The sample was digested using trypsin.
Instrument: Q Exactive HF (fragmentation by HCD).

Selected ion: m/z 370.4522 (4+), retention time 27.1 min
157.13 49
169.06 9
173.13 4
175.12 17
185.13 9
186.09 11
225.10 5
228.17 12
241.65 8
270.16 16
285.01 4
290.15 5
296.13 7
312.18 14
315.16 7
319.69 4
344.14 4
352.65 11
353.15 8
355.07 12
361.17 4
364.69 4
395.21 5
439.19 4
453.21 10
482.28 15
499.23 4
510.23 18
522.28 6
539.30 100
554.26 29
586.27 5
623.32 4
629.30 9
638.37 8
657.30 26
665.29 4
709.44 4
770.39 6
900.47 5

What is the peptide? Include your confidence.
#1 ALASHVDFVGGLHR (near certain, 99%)

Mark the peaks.
* 157.13 = a2
* 175.12 = y1
* 185.13 = b2
* 225.10 = internal SH
* 228.17 = a3
* 241.65 = y4²⁺
* 270.16 = y5²⁺
* 296.13 = internal ASH
* 312.18 = y2
* 319.69 = y6²⁺
* 395.21 = internal ASHV
* 439.19 = internal SHVD
* 482.28 = y4
* 499.23 = internal HVDF
* 522.28 = y5-NH3
* 539.30 = y5
* 638.37 = y6
* 900.47 = y8

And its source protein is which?
Tripeptidyl-peptidase 1 (TPP1, F6TJX5), residues 183 to 196.

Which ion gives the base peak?
m/z 539.30 is identified as y5, representing the last 5 residues (GGLHR), charge 1+.